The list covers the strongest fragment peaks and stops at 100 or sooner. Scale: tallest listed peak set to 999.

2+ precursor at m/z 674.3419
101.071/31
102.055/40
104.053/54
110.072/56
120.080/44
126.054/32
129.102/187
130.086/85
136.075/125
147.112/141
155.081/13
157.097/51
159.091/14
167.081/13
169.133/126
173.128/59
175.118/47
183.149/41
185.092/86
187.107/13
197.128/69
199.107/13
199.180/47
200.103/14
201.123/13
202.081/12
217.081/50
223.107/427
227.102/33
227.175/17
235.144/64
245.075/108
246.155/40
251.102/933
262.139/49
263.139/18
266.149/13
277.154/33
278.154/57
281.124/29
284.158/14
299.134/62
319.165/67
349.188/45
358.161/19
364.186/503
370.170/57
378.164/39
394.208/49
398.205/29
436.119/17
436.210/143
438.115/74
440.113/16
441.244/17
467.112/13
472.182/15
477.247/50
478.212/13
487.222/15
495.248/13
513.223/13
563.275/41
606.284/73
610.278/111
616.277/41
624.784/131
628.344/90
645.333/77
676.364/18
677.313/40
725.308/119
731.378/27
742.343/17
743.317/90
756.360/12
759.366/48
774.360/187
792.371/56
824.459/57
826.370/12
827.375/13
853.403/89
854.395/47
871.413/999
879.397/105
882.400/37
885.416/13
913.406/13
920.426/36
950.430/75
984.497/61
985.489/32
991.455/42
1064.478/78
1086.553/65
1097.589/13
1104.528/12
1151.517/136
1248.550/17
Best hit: SYLLPPAQTDDK
Estimated confidence: 99%
Molecular formula: C60H94N14O21; Error: -1.9 ppm; Measured neutral mass: 1346.669 Da; Order not shown by the fragments: S1-Y2, A7-Q8, T9-D10
What each peak is:
  147.112 y(1)+
  262.139 y(2)+
  478.212 y(4)+
  677.313 y(6)+
  774.360 y(7)+
  871.413 y(8)+
  436.210 y(8)++
  984.497 y(9)+
  1097.589 y(10)+
  251.102 b(2)+
  364.186 b(3)+
  1086.553 b(10)+
  129.102 y(1)-H2O+
  130.086 y(1)-NH3+
  853.403 y(8)-H2O+
  854.395 y(8)-NH3+
  223.107 a(2)+
  199.180 int. LL-CO
  200.103 int. AQ
  217.081 int. TD
  227.175 int. LL
  266.149 int. PPA
  277.154 int. YL
  394.208 int. PPAQ
  398.205 int. PAQT
  610.278 int. PPAQTD
  101.071 immonium Q
  136.075 immonium Y

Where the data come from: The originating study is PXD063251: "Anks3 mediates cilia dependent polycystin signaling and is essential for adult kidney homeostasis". Biological source: Mus musculus. The sample: strain: Pkd1 flox/flox; Pax8rtTA; TetOCre; material: primary kidney cell culture; extract: anti-Anks3 immunoprecipitate, 75 kDa gel band. Proteolytic enzyme: trypsin. Run on Q Exactive Plus.